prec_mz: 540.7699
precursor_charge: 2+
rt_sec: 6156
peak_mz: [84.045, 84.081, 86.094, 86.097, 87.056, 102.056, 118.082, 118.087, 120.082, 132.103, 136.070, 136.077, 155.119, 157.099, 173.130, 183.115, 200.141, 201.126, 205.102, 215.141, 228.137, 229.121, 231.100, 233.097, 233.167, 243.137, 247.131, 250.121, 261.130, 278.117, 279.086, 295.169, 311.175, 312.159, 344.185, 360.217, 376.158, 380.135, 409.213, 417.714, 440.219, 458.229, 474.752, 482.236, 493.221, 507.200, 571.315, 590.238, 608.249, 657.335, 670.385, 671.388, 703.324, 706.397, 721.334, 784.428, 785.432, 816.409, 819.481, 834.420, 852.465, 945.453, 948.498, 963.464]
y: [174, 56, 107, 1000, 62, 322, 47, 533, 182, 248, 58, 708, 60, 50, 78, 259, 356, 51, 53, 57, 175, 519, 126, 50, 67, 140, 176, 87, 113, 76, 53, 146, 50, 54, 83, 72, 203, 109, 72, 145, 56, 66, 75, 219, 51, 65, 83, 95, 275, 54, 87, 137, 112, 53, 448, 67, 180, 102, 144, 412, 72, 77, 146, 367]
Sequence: TMM[Oxidation]LDILEV (highly likely, 95%)
Molecular formula: C46H81N9O16S2
Monoisotopic mass: 1079.5243 Da
Matched intensity: 54%
Species: Homo sapiens
Marked peaks: imm. L/I 86.10 | y1 118.09 | y2-H2O 229.12 | b6 721.33 | b7 834.42 | b8 963.46 | imm. E 102.06 | b5 608.25 | int. M[Oxidation]LD 376.16 | y2 247.13 | imm. E-H2O 84.05 | int. LE 243.14 | int. M[Oxidation]L 261.13 | b6-H2O 703.32 | b3 380.14 | b7-H2O 816.41 | b5-H2O 590.24 | b8-H2O 945.45 | y3 360.22 | int. MM[Oxidation]LD 507.20 | int. LE-CO 215.14 | b6-CH4SO 657.34 | a2 205.10 | int. MM[Oxidation] 279.09 | b4 493.22 | b2 233.10

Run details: Biological source: Homo sapiens. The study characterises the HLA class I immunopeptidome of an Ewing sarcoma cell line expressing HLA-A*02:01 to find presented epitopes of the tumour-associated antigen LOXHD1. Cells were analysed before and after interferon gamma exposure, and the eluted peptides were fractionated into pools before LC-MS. The sample: run type: fraction series; strain: SK-N-MC expressing HLA-A*02:01; material: cells; health: Ewing sarcoma; treatment: interferon gamma; dose: 100 IU/mL; time: 24 h; extract: HLA class I peptides (bb7.2 immunoprecipitation); fraction: 5. Prep note: protease digestion skipped. Run on Orbitrap Fusion, fragmented with HCD.